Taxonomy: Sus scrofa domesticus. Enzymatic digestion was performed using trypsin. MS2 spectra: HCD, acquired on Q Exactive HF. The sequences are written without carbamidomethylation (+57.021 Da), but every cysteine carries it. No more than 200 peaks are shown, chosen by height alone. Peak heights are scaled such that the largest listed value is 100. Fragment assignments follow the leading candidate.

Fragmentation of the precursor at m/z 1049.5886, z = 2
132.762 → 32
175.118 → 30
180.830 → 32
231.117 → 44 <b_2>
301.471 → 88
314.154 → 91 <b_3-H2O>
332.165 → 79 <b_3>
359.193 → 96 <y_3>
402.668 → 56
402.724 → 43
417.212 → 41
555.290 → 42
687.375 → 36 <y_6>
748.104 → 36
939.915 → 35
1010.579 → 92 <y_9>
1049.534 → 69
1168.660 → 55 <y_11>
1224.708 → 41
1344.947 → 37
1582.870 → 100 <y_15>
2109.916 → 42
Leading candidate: VMTIAPGLFGTPLLNTLPDK
How sure: 0.90
Precursor error: +3.9 ppm
Matched intensity: 49%
Bond coverage: 7 of 19
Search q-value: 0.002
From protein: 3-hydroxyacyl-CoA dehydrogenase type-2 (HSD17B10, A0A8D1WB63)
Measured neutral mass: 2097.163 Da
Order taken from the database: V1-M2, I4-A5, P6-F9, G10-T11, P12-L14, N15-L17, P18-K20